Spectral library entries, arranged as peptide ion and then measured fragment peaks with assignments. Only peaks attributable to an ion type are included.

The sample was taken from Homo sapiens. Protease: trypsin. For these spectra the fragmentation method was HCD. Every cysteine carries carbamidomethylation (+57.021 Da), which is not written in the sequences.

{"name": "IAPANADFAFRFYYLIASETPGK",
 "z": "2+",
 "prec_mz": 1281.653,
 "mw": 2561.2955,
 "msms": [[120.0809, 10, "imm. F"], [129.1022, 22, "y1-18"], [130.0863, 12, "y1-17"], [136.0760, 6, "imm. Y"], [141.1020, 7, "int(AP-28)"], [147.1126, 16, "y1"], [155.0813, 6, "int(PG)"], [157.1336, 3, "a2"], [169.0967, 11, "int(AP)"], [185.1285, 3, "b2"], [186.0875, 3, "int(AN)"], [186.1234, 12, "y2-18"], [187.1073, 3, "y2-17"], [204.1341, 33, "y2"], [283.1400, 14, "int(PAN)"], [283.1757, 13, "y3-18"], [301.1866, 100, "y3"], [354.1764, 8, "int(APAN)"], [384.2242, 7, "y4-18"], [402.2340, 22, "y4"], [469.2030, 11, "int(PANAD)"], [531.2753, 4, "y5"], [600.2971, 3, "y6-18"], [618.3095, 10, "y6"], [671.3359, 4, "y7-18"], [689.3457, 16, "y7"], [802.4293, 6, "y8"], [880.9473, 3, "b15^2+"], [915.5156, 4, "y9"], [955.4914, 3, "y16^2+"], [955.9948, 4, "y16^2+ M+1"], [1078.5739, 3, "y10"], [1181.0861, 4, "y21-17^2+"], [1189.5974, 6, "y21^2+"], [1272.6396, 4, "precursor-18^2+"], [1273.1459, 8, "precursor-17^2+"], [1484.7327, 4, "b13"], [1647.8009, 3, "b14"], [1648.7938, 3, "b14 M+1"], [1760.8760, 4, "b15"], [1873.9594, 5, "b16"], [1874.9653, 7, "b16 M+1"], [1944.9944, 3, "b17"], [2263.1116, 4, "y20-18"]]}
Posterior probability: 99%

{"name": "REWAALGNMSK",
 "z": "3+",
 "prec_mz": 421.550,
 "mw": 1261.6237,
 "msms": [[129.1028, 15, "y1-18"], [130.0867, 11, "y1-17"], [147.1135, 11, "y1"], [216.1359, 8, "y2-18"], [234.1459, 26, "y2"], [285.1590, 7, "int(LGN)"], [286.1514, 11, "b2"], [365.1873, 9, "y3"], [390.1428, 8, "int(GNMS)"], [472.2288, 14, "b3"], [479.2308, 8, "y4"], [515.2737, 30, "a4"], [536.2512, 81, "y5"], [543.2682, 100, "b4"], [586.3118, 38, "a5"], [614.3067, 96, "b5"], [649.3378, 27, "y6"]]}
Posterior probability: 99%